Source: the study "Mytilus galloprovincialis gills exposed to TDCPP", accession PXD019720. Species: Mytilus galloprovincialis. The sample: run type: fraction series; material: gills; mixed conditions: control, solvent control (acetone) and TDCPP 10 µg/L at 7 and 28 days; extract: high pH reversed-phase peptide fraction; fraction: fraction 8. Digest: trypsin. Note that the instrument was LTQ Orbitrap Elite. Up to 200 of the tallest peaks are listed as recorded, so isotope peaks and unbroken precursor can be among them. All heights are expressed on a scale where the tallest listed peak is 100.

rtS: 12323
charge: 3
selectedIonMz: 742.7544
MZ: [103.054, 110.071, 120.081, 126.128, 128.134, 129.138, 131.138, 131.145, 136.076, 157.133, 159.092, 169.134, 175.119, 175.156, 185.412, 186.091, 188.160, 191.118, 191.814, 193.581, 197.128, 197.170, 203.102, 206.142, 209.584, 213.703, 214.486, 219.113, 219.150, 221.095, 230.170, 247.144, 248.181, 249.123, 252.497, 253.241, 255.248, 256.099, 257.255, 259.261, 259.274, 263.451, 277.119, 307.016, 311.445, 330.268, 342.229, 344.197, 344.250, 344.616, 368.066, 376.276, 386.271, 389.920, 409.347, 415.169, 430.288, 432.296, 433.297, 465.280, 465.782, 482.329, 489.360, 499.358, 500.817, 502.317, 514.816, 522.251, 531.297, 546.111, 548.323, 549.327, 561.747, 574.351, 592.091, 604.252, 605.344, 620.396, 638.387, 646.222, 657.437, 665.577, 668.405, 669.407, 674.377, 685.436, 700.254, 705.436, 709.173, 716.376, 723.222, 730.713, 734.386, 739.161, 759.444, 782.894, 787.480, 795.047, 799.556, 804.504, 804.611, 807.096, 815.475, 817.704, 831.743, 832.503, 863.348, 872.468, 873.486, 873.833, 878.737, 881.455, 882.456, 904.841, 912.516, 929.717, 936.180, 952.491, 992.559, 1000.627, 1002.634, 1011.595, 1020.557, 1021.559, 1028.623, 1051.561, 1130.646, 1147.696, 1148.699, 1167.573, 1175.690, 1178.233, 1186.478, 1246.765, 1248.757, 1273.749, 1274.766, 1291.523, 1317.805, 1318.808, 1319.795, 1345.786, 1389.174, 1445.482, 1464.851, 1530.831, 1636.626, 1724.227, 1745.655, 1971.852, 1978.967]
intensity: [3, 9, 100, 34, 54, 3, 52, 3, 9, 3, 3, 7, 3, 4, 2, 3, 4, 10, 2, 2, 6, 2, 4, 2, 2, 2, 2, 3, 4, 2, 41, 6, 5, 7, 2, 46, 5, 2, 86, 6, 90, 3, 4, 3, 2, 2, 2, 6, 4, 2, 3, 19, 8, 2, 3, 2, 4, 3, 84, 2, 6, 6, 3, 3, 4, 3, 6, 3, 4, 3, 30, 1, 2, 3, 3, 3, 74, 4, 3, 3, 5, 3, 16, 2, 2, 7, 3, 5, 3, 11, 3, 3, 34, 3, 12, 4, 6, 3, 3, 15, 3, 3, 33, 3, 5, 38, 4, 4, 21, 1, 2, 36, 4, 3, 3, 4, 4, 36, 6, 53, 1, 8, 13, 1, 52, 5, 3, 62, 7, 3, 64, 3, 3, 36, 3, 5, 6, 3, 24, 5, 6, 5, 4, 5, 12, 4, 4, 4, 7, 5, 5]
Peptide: [+229.1629]-RIWFPVFVAFEGN[+0.9840]GK[+229.1629]
Probability: 99%
Alternatives: nothing close
Elemental formula: C103[13C]8H162N22[15N]2O24
Error: +0.5 ppm
Intensity explained: 66%
Bonds covered: 14 of 14
Protein: Uncharacterized protein (MGAL_10B020783, A0A8B6FSK2)
Neutral mass: 2225.241 Da
Order not fixed by the main ion series: none
Marked peaks: 120.081: imm(F) | 433.297: y_2 | 605.344: y_4 | 1175.690: b_7 | 1147.696: a_7 | 128.134: reporter | 1000.627: a_6 | 131.138: reporter | 1028.623: b_6 | 230.170: cleaved tag | 832.503: b_4 | 881.455: y_6 | 1246.765: a_8 | 952.491: y_7 | 734.386: y_5 | 126.128: reporter | 815.475: b_4-NH3 | 548.323: y_3 | 1317.805: a_9 | 376.276: y_1 | 668.405: b_3-NH3 | 804.504: a_4 | 716.376: y_5-H2O | 191.118: internal-AF-CO | 386.271: b_1 | 1011.595: b_6-NH3 | 249.123: internal-FE-CO | 685.436: b_3 | 169.134: internal-PV-CO | 1148.699: a_7 isotope | 482.329: b_2-NH3 | 514.816: b_6^2 | 197.128: internal-PV | 247.144: internal-VF | 1274.766: b_8 | 344.197: internal-FPV | 1318.808: a_9 isotope | 657.437: a_3 | 1051.561: y_8 | 1345.786: b_9 | 219.150: internal-VF-CO | 277.119: internal-FE | 882.456: y_6 isotope | 531.297: y_3-NH3 | 219.113: internal-AF | 129.138: reporter | 131.145: reporter | 159.092: imm(W) | 499.358: b_2 | 669.407: b_3-NH3 isotope | 465.280: b_5^2 | 549.327: y_3 isotope